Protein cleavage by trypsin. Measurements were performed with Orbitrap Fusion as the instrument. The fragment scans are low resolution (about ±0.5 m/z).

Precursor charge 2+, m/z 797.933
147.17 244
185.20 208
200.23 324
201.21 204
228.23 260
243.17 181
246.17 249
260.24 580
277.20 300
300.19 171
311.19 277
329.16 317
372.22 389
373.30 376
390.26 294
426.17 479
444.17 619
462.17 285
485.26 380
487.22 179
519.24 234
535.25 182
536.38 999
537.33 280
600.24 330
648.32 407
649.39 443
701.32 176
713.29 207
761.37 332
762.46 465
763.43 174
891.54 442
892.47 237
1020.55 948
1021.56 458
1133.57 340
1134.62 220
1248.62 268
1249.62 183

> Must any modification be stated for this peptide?
No.

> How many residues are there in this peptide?
14 residues in total.

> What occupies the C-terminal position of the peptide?
K = lysine.

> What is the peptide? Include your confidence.
SGTTDIEELIYILK 0.99

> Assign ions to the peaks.
m/z 147.17: y1
m/z 243.17: y2-17
m/z 246.17: b3
m/z 260.24: y2
m/z 329.16: b4-18
m/z 373.30: y3
m/z 444.17: b5-18
m/z 462.17: b5
m/z 519.24: y4-17
m/z 536.38: y4
m/z 537.33: y4+i
m/z 649.39: y5
m/z 762.46: y6
m/z 763.43: y6+i
m/z 891.54: y7
m/z 892.47: y7+i
m/z 1020.55: y8
m/z 1021.56: y8+i
m/z 1133.57: y9
m/z 1134.62: y9+i
m/z 1248.62: y10
m/z 1249.62: y10+i

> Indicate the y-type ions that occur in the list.
y1, y2, y3, y4, y5, y6, y7, y8, y9 and y10.